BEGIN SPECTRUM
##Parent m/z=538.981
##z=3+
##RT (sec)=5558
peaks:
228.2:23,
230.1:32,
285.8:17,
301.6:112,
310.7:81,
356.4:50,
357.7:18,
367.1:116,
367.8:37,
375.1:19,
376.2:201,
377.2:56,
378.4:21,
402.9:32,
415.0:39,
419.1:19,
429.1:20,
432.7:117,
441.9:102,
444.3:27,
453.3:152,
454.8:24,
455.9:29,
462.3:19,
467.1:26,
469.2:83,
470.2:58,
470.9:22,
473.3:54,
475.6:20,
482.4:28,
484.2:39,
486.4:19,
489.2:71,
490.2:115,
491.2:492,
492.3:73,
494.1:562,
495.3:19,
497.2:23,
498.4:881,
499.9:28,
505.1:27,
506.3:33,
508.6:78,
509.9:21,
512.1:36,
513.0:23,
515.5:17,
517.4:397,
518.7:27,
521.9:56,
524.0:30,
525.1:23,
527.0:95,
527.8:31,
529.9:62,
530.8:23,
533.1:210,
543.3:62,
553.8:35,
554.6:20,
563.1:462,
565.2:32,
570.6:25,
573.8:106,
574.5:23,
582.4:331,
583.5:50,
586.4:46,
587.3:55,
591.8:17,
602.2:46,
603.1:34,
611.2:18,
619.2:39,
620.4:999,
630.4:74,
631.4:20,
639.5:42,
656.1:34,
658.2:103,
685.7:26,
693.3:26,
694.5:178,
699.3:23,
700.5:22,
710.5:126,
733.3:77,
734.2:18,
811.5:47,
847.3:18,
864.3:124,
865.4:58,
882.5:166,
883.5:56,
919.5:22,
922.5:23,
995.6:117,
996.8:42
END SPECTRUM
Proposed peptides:
1. NLQLLGATAIEDK(tmt), 0.99
Mods: a TMT 6/10/11-plex tag on K13; Elemental formula: C68[13C]4H124N17[15N]O23; Explained intensity: 63%; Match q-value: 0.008; Order taken from the database: N1-L2, Q3-L4
Peak identities:
| m/z | ion |
|---|---|
| 228.2 | b2 |
| 310.7 | y3(2+) |
| 367.1 | y4(2+) |
| 376.2 | y1 |
| 377.2 | y1 isotope |
| 432.7 | b9-18(2+) |
| 441.9 | b9(2+) |
| 453.3 | y6(2+) |
| 469.2 | b4 |
| 491.2 | y2 |
| 492.3 | y2 isotope |
| 498.4 | b10(2+) |
| 517.4 | y8(2+) |
| 533.1 | parent-18(3+) |
| 563.1 | b11(2+) |
| 573.8 | y9(2+) |
| 582.4 | b5 |
| 583.5 | b5 isotope |
| 620.4 | y3 or b12(2+) |
| 639.5 | b6 |
| 694.5 | y11(2+) |
| 710.5 | b7 |
| 811.5 | b8 |
| 882.5 | b9 |
| 883.5 | b9 isotope |
| 995.6 | b10 |
| 996.8 | b10 isotope |

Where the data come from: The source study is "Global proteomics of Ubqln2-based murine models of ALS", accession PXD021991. Species listed for the study: Homo sapiens and Mus musculus. Sample conditions: material: hippocampus; tmt channels: Ubqln2 knockout and wild type littermates mixed; method: TMT10-plex SPS-MS3, Orbitrap Fusion; fraction: 2. The protease used was trypsin. Fragmentation | CID. MS2 resolution: low (0.5 m/z tolerance).